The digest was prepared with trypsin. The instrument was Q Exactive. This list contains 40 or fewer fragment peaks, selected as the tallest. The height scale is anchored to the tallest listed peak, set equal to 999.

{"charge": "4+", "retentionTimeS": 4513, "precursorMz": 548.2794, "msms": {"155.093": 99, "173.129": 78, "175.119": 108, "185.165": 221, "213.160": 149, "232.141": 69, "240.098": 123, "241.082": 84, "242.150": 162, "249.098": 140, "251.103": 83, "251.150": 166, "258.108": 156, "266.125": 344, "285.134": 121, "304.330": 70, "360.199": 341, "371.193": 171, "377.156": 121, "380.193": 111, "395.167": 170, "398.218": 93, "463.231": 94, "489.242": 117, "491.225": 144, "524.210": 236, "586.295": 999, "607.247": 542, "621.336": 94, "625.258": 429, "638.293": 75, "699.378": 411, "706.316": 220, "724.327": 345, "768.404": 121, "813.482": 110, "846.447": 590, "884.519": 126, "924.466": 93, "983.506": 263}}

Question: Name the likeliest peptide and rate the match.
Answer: HQEETVIQELHFLPEQGR
Match confidence: 99%
Also possible: n/a

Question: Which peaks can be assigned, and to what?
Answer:
175.119 y1
185.165 int(VI-CO)
213.160 int(VI)
232.141 y2
240.098 int(QE-H2O)
242.150 int(IQ)
249.098 b2-NH3
251.150 int(LH)
258.108 int(QE)
266.125 b2
285.134 y5-NH3++
360.199 y3
371.193 int(IQE)
377.156 b3-H2O
380.193 int(ELH)
395.167 b3
398.218 int(LHF)
489.242 y4
524.210 b4
586.295 y5
607.247 b5-H2O
625.258 b5
699.378 y6
706.316 b6-H2O
724.327 b6
846.447 y7
983.506 y8